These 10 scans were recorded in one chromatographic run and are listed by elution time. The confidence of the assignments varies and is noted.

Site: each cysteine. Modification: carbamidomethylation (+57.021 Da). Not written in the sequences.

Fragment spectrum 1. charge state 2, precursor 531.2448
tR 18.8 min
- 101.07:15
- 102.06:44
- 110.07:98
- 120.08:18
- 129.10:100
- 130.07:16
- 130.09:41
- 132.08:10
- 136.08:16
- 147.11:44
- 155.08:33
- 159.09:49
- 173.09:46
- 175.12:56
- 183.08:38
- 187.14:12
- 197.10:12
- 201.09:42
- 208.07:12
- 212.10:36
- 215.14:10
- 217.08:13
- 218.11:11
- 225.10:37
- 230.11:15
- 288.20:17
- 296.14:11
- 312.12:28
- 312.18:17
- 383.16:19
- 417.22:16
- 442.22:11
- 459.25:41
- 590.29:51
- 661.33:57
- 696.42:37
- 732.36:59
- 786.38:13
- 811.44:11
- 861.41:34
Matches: {"EAEAAMFHR": "very strong, 99%"}
Theoretical neutral mass: 1060.4760 Da
Precursor mass error: -0.9 ppm
Fragment ions: 175.12 (y1 +R), 312.18 (y2 +H), 459.25 (y3 +F), 590.29 (y4 +M), 661.33 (y5 +A), 732.36 (y6 +A), 861.41 (y7 +E), 201.09 (b2 +EA), 442.22 (y3-NH3), 183.08 (b2-H2O), 312.12 (b3-H2O), 383.16 (b4-H2O), 102.06 (a1), 173.09 (a2), 110.07 (imm H), 120.08 (imm F)

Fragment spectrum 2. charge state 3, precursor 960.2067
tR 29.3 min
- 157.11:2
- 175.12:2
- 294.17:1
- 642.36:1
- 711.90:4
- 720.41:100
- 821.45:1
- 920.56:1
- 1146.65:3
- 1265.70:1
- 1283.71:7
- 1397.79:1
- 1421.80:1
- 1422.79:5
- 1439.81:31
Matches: none found

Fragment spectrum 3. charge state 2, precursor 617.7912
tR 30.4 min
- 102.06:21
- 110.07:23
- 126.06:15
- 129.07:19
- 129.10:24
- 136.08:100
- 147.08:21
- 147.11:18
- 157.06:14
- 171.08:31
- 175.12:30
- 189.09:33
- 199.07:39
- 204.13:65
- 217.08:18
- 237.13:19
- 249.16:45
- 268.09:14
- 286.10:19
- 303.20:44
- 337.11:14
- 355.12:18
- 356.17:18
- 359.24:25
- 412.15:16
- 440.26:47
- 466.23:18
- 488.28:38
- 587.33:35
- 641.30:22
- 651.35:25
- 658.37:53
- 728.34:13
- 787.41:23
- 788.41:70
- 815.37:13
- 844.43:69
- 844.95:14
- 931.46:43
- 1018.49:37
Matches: no reliable match

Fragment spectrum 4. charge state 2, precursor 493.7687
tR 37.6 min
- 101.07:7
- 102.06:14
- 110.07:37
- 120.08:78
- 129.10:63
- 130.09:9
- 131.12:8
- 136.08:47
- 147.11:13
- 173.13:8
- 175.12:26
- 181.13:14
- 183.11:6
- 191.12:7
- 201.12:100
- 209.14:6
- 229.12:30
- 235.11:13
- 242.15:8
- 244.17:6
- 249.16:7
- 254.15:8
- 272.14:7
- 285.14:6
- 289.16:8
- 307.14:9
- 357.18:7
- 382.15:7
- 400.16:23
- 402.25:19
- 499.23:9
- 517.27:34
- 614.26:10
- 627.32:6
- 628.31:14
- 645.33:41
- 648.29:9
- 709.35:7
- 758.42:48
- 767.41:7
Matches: none found

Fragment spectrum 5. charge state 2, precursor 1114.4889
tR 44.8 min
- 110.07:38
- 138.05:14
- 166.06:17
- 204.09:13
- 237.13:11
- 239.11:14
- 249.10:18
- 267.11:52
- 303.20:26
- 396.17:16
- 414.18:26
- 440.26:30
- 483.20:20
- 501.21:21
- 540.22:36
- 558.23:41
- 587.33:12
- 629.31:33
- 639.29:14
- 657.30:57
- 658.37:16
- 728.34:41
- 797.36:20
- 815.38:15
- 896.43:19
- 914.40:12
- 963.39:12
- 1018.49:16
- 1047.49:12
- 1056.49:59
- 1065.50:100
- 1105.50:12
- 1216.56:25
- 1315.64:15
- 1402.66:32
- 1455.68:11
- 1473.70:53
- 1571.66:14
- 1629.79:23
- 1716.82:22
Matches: no peptide assigned

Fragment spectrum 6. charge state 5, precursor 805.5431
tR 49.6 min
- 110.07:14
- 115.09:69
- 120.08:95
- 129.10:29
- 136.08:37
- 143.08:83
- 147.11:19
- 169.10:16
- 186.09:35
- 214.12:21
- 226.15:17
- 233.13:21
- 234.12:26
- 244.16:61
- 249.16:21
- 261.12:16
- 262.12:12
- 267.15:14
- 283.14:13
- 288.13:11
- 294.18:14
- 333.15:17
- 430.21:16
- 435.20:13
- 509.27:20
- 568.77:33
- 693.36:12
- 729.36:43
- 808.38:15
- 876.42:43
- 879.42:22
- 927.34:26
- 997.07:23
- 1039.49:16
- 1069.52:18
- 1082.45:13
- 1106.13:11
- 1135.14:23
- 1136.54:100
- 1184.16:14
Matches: unknown

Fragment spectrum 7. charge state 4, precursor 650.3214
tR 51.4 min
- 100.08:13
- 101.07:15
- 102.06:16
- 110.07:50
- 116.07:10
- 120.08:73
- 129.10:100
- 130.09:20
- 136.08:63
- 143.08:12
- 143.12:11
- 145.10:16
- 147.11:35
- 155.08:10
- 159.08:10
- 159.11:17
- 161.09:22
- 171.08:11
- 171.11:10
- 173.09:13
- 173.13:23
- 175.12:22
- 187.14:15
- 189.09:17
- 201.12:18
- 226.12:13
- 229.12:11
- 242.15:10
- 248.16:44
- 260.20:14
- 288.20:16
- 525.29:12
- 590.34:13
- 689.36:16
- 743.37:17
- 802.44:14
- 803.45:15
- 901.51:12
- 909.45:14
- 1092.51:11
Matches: none found

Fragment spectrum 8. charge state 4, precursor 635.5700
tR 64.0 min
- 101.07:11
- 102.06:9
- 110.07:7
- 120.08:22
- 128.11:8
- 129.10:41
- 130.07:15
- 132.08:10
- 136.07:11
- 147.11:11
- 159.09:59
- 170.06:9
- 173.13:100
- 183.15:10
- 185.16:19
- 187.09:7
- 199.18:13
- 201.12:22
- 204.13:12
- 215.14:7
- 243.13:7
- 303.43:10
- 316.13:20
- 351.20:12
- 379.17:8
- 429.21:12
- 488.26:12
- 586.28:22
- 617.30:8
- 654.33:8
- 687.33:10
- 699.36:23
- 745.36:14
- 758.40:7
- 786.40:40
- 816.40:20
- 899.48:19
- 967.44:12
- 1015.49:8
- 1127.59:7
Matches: not identified

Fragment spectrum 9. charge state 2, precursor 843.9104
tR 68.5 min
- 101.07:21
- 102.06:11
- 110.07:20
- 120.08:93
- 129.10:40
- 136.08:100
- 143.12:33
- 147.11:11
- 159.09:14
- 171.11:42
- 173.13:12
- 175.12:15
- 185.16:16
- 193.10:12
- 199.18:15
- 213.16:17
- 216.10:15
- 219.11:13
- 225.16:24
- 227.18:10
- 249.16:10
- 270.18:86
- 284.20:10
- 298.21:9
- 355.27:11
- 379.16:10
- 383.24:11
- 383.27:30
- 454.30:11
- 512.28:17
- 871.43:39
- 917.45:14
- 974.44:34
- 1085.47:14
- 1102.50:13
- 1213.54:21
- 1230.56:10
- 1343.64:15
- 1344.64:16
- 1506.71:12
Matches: not identified

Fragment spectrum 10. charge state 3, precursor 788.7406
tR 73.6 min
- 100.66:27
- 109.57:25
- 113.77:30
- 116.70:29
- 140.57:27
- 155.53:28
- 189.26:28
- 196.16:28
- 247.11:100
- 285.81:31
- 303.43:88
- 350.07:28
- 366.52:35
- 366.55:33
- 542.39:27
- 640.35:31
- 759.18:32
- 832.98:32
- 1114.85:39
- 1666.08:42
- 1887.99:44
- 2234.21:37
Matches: no confident match

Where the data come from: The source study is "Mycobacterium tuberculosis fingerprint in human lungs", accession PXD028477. The study covers Homo sapiens and Mycobacterium tuberculosis H37Rv. Experimental condition: material: exhaled breath condensate; extract: total protein, trypsin digest. Proteins were subjected to digestion with trypsin. The spectra were recorded on Q Exactive HF-X.